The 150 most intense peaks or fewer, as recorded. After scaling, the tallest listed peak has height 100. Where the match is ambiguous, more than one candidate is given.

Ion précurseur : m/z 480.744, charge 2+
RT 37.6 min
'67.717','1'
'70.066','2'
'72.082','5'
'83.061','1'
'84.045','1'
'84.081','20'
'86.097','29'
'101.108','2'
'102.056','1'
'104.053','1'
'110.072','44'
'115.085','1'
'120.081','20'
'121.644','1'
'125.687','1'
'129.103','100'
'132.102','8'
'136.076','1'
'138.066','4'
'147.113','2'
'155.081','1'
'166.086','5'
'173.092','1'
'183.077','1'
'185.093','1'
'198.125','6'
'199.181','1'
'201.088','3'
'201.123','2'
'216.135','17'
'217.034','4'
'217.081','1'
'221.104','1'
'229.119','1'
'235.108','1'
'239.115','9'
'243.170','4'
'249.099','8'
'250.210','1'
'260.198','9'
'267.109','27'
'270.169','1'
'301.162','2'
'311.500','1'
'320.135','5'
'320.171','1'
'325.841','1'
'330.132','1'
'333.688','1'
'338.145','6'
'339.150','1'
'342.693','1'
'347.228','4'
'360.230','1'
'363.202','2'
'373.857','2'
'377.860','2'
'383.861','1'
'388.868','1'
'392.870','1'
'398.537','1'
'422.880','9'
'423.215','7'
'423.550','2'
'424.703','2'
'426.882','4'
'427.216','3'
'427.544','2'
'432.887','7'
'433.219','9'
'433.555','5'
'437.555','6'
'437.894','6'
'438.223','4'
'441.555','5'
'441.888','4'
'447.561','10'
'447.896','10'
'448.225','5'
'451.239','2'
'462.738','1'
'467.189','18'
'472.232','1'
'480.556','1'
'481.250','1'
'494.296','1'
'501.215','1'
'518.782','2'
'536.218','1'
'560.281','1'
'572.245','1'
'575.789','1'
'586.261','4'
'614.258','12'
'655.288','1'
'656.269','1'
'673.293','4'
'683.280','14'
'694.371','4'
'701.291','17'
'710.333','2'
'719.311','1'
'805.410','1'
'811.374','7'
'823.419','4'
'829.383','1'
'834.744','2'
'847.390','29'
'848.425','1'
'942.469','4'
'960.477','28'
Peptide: HEAEFSKI
Estimated probability: 99%
Close rivals: none in contention
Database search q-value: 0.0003
From protein: Diacylglycerol lipase-beta (DAGLB, Q8NCG7)
Neutral mass: 959.473 Da
Residues the ladder does not order: none
Annotated peaks:
110.072: Imm-H
86.097: Imm-L/I
960.477: p
267.109: b2
84.081: Imm-K-NH3
120.081: Imm-F
467.189: b4
701.291: b6
683.280: b6-H2O
614.258: b5
260.198: y2
239.115: a2
249.099: b2-H2O
132.102: y1
811.374: b7-H2O
338.145: b3
320.135: b3-H2O
586.261: a5
694.371: y6
823.419: y7
673.293: a6
243.170: y2-NH3
347.228: y3
101.108: Imm-K
363.202: internal FSK
829.383: b7
805.410: y7-H2O
102.056: Imm-E
494.296: y4
330.132: internal EAE
84.045: Imm-E-H2O
472.232: p-NH3++
339.150: b3 13C

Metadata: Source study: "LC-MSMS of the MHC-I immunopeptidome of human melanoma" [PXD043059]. Sample: Homo sapiens. Sample conditions: extract: MHC class I immunoprecipitated peptides. Measurement was carried out with no protease digestion. Spectrometer: orbitrap.